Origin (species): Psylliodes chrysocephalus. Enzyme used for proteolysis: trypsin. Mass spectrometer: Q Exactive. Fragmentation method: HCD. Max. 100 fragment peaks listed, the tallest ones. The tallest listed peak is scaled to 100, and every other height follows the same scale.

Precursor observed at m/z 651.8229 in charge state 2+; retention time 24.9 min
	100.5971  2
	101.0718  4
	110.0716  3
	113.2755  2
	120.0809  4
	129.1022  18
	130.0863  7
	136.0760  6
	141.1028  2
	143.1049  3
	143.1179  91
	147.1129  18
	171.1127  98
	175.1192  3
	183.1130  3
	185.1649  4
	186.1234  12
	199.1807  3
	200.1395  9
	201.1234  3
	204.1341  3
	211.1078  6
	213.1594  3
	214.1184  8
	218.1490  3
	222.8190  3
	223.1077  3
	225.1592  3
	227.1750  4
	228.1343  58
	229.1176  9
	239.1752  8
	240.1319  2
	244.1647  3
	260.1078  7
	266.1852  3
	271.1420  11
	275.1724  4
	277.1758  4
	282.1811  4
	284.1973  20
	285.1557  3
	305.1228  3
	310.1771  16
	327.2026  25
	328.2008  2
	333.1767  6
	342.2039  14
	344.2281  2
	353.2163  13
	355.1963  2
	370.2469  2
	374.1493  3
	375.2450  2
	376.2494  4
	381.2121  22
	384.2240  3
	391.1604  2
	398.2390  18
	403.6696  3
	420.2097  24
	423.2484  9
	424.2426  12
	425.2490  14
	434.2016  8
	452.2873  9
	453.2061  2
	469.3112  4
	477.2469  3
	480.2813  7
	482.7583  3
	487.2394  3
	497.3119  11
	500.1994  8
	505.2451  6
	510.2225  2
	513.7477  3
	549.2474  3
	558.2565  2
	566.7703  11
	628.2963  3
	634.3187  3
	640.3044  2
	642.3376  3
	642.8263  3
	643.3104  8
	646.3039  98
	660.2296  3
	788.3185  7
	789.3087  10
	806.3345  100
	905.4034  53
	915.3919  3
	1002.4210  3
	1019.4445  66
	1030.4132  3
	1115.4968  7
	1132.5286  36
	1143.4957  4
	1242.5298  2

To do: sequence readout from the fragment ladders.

The precursor sits at m/z 651.8229 with charge 2+, so the neutral mass is 1301.631 Da.

The y-ion series, read from the C-terminus, with a start of 19.018 (water plus a proton):
y1 147.1129: +128.0951 = K
y(n) 333.1767: +186.0638 = tentatively W, or A + D, or E + G, order unknown
y(n) 420.2097: +87.0330 = S
y(n) 549.2474: +129.0377 = E
y(n) 646.3039: +97.0565 = P
y(n) 806.3345: +160.0306 = C(+57.02)
y(n) 905.4034: +99.0689 = V
y(n) 1019.4445: +114.0411 = N
y(n) 1132.5286: +113.0841 = L/I
Beyond the last y ion, up to the whole peptide (MH+): 170.11 = tentatively A + V, or G + L/I, order unknown

Start at 1.007 (a proton) and follow the b series from the N-terminus:
b2 171.1127: +170.1054 = tentatively A + V, or G + L/I, order unknown
b3 284.1973: +113.0846 = L/I
b4 398.2390: +114.0417 = N
b5 497.3119: +99.0729 = V

These singly charged ions give only part of the sequence: <gap 170.1054>LNVC[Carbamidomethyl]PES<gap 186.0638>K. L = Leu or Ile.

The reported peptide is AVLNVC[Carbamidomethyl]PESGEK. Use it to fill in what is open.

AV accounts for the 170.1054 gap (calc. 170.106).
GE accounts for the 186.0638 gap (calc. 186.064).
Its calculated mass is 1301.629 Da, and the precursor gives 1301.631.

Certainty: very strong
Fragment assignments: 806.3345 [y7], 646.3039 [y6], 171.1127 [b2], 143.1179 [a2], 1019.4445 [y9], 228.1343 [internal LN], 905.4034 [y8], 1132.5286 [y10], 327.2026 [internal VLN], 420.2097 [y4], 381.2121 [b4-NH3], 284.1973 [b3], 398.2390 [b4], 129.1022 [y1-H2O], 147.1129 [y1], 186.1234 [internal NV-CO], 497.3119 [b5], 566.7703 [y10 2+], 789.3087 [y7-NH3], 200.1395 [internal LN-CO], 214.1184 [internal NV], 500.1994 [internal PESGE], 643.3104 [precursor-NH3 2+], 788.3185 [y7-H2O], 1115.4968 [y10-NH3], 480.2813 [b5-NH3], 260.1078 [internal VC[Carbamidomethyl]], 130.0863 [y1-NH3], 333.1767 [y3], 469.3112 [a5], 185.1649 [internal VL-CO], 628.2963 [y6-H2O], 1002.4210 [y9-NH3], 266.1852 [b3-H2O], 403.6696 [y7 2+], 213.1594 [internal VL], 374.1493 [internal NVC[Carbamidomethyl]], 549.2474 [y5], 453.2061 [y8 2+], 370.2469 [a4], 558.2565 [y10-NH3 2+], 510.2225 [y9 2+]